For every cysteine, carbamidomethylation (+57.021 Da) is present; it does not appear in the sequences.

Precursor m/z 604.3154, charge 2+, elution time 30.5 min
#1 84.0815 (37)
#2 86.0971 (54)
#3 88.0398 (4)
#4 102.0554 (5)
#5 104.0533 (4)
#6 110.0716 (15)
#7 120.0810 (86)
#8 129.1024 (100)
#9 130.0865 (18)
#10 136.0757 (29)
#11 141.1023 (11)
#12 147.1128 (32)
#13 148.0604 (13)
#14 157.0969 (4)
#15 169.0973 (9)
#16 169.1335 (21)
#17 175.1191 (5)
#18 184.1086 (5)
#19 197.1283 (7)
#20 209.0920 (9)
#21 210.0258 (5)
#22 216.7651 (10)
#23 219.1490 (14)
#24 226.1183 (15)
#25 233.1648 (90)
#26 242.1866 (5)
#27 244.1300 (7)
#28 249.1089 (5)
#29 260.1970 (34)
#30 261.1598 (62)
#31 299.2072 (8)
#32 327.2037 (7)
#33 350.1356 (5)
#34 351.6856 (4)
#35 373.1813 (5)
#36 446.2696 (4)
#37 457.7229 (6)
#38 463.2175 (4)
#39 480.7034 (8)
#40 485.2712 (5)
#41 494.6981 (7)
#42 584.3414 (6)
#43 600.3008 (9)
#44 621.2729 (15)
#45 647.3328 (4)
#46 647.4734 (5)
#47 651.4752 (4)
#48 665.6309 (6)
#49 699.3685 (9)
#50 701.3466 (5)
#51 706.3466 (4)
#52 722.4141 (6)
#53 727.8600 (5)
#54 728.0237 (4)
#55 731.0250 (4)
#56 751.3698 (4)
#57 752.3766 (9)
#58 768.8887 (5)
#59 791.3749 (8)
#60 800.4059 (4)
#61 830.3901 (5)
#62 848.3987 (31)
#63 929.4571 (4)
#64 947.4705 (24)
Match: IFVGGIKEDTE
ID confidence: tentative, 50%
Lower-ranked matches: LFVGGIKEDTE [tentative, 50%]
Mass alone cannot separate the I and L versions.
Peak assignments for the first candidate:
129.1024: internal-VG-CO
233.1648: a2
120.0810: imm F
261.1598: b2
86.0971: imm L/I
84.0815: imm K-NH3
848.3987: y8
947.4705: y9
621.2729: y5
148.0604: y1
299.2072: internal-GIK
791.3749: y7
327.2037: internal-VGGI
102.0554: imm E
830.3901: y8-H2O
242.1866: internal-IK
249.1089: y2
88.0398: imm D
929.4571: y9-H2O
157.0969: internal-VG

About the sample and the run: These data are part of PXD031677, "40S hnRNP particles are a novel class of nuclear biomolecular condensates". Species of origin: Homo sapiens. Digestion enzyme: trypsin.